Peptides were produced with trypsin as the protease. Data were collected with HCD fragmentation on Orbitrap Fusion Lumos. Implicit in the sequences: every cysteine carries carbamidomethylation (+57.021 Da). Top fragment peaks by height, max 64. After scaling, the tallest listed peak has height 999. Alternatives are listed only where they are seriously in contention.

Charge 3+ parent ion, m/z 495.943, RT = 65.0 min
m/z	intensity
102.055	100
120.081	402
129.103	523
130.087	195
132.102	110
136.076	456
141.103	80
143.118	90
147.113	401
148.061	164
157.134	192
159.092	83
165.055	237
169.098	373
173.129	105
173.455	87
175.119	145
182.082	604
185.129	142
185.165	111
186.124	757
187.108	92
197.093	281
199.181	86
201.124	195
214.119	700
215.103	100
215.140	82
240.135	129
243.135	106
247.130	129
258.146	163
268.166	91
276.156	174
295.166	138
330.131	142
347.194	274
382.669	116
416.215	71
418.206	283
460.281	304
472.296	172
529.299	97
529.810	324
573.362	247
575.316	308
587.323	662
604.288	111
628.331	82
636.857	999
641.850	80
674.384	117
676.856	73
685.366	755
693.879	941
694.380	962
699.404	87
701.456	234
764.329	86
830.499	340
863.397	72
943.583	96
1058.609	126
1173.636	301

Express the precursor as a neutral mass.
A neutral mass of 1484.807 Da follows from (m/z − 1.00728) × 3.

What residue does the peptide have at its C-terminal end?
Lysine [K].

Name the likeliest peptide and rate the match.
{"VNVDDLEKILAEK": "99%"}

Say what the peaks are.
147.11 is y1, 276.16 is y2, 347.19 is y3, 460.28 is y4, 573.36 is y5, 701.46 is y6, 830.50 is y7, 943.58 is y8, 472.30 is y8²⁺, 1058.61 is y9, 529.81 is y9²⁺, 1173.64 is y10, 587.32 is y10²⁺, 636.86 is y11²⁺, 693.88 is y12²⁺, 214.12 is b2, 129.10 is y1-H2O, 130.09 is y1-NH3, 258.15 is y2-H2O, 685.37 is y12-NH3²⁺, 197.09 is b2-NH3, 186.12 is a2, 157.13 is int(LA-CO), 185.13 is int(LA), 187.11 is int(VD-CO), 215.10 is int(VD), 215.14 is int(LE-CO), 243.14 is int(LE), 330.13 is int(VDD), 102.06 is imm(E), 694.38 is y12²⁺ 13C

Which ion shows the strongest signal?
Assignment for m/z 636.857: y11²⁺, i.e. the last 11 residues (VDDLEKILAEK), charge 2+.

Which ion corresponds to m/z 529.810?
The ion y9²⁺ accounts for m/z 529.810: the last 9 residues (DLEKILAEK), charge 2+.

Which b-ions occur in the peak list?
b2.

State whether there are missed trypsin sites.
1: after K8.